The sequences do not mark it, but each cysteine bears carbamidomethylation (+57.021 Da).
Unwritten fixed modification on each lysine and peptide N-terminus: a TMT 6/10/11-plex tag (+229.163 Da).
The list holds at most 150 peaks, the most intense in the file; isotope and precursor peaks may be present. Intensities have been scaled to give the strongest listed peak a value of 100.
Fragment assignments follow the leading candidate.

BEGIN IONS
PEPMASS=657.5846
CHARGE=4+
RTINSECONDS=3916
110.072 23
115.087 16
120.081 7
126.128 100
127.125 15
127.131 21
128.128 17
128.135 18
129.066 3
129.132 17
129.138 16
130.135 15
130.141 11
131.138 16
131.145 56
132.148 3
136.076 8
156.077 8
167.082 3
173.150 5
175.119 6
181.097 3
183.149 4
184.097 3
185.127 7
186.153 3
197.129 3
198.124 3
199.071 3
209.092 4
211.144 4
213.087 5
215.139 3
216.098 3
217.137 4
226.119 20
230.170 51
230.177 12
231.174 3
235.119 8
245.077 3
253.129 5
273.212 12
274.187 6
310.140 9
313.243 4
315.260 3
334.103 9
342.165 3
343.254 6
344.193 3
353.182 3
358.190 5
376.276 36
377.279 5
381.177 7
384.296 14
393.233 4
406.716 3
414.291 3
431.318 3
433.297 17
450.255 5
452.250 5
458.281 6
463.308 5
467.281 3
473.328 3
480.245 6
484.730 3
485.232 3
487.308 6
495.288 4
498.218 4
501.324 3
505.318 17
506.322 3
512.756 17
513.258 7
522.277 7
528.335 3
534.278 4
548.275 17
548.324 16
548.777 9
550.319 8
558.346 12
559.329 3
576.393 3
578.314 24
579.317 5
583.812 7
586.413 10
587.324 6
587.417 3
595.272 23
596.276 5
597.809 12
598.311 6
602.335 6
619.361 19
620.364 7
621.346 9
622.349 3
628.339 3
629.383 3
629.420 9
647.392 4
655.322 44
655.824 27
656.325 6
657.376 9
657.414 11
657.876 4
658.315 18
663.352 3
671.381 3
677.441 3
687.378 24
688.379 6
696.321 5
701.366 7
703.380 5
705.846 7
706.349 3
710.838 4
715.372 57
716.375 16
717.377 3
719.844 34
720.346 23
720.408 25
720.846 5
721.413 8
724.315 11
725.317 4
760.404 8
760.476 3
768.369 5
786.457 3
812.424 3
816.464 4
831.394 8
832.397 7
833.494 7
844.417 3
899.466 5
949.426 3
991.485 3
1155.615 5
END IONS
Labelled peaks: [(376.276, "y1"), (505.318, "y2"), (619.361, "y3"), (720.408, "y4"), (833.494, "y5"), (513.258, "y16 4+"), (393.233, "b1"), (450.255, "b2"), (578.314, "b3"), (715.372, "b4"), (358.190, "b4 2+"), (812.424, "b5"), (406.716, "b5 2+"), (512.756, "b7 2+"), (548.275, "b8 2+"), (597.809, "b9 2+"), (655.322, "b10 2+"), (719.844, "b11 2+"), (768.369, "b12 2+"), (487.308, "y2-H2O"), (602.335, "y3-NH3"), (703.380, "y4-NH3"), (816.464, "y5-NH3"), (710.838, "b11-H2O 2+"), (550.319, "a3"), (687.378, "a4"), (197.129, "LT-H2O internal"), (198.124, "PQ-CO internal"), (213.087, "PD internal"), (215.139, "LT internal"), (216.098, "TN internal"), (226.119, "PQ internal"), (235.119, "HP internal"), (245.077, "DE internal"), (310.140, "PPD internal"), (381.177, "PPDA internal"), (480.245, "PPDAV internal"), (498.218, "PDAVD internal"), (595.272, "PPDAVD internal"), (110.072, "imm. H"), (136.076, "imm. Y"), (230.170, "tag ion"), (126.128, "tag reporter"), (127.125, "tag reporter"), (127.131, "tag reporter"), (128.128, "tag reporter"), (128.135, "tag reporter"), (129.132, "tag reporter"), (129.138, "tag reporter"), (130.135, "tag reporter"), (130.141, "tag reporter"), (131.138, "tag reporter"), (131.145, "tag reporter"), (132.148, "tag reporter 13C"), (231.174, "tag ion 13C"), (377.279, "y1 13C"), (506.322, "y2 13C"), (548.777, "b8 2+ 13C"), (579.317, "b3 13C"), (596.276, "PPDAVD internal 13C"), (598.311, "b9 2+ 13C"), (620.364, "y3 13C"), (655.824, "b10 2+ 13C"), (656.325, "b10 2+ 13C2"), (688.379, "a4 13C"), (716.375, "b4 13C"), (717.377, "b4 13C2"), (720.346, "b11 2+ 13C"), (720.846, "b11 2+ 13C2"), (721.413, "y4 13C")]
Top hit: YGQHPPDAVDEPQMLTNEK 99%
Modifications: only the fixed ones | Matched intensity: 69% | Backbone bonds with an ion: 16 of 18 | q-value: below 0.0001 | Protein match: DNA (cytosine-5)-methyltransferase 1 (DNMT1, P26358) | Position in protein: 367-385 | Species: Homo sapiens | Observed mass: 2626.309 Da

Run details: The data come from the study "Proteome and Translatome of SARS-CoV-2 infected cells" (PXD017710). The origin of the sample is Homo sapiens. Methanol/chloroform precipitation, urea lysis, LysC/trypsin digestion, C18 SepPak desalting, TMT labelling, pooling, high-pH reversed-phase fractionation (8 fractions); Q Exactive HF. Recorded for this sample: run type: fraction series; material: cells; fraction: 2. Enzymatic digestion was performed using trypsin. The instrument in this experiment was Q Exactive HF; ions were fragmented by HCD.